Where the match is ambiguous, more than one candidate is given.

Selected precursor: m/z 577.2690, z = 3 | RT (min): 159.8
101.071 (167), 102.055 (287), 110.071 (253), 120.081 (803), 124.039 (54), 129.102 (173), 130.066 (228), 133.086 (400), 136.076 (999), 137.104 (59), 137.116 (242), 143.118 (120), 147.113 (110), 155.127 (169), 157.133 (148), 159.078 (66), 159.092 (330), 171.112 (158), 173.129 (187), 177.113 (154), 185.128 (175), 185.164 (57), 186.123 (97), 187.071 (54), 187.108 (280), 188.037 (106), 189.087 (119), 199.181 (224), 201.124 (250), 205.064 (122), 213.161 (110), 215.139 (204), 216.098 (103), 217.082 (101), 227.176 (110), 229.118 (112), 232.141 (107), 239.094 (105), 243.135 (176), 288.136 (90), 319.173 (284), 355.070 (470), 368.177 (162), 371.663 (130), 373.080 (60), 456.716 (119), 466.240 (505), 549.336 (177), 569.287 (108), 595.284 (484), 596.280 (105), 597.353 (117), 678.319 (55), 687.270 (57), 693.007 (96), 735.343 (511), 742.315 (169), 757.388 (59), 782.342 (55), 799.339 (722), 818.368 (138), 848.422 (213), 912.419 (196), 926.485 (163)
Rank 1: WTSQDSLLGM(ox)EFSGR
ID confidence: high, 99%
Also possible: n/a
Elemental formula: C74H112N20O26S
Error: +4.3 ppm
Source protein: Fatty acid synthase (FASN, P49327)
Location: 1592-1606
Protein's organism: Homo sapiens
What each peak is:
mz,ion
101.071,imm. Q
102.055,imm. E
120.081,imm. F
159.092,imm. W
232.141,y2
288.136,b2
319.173,y3
371.663,y6++
456.716,y8++
466.240,y4
595.284,y5
678.319,y12++
687.270,b6-H2O
735.343,y7-CH4SO
742.315,y6
799.339,y7
818.368,b7
848.422,y8-CH4SO
912.419,y8

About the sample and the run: Sample origin: Homo sapiens. Conditions of this sample: material: breast tumour tissue (FFPE) spiked with super-SILAC mix. Cleaved with trypsin. Fragmentation = HCD.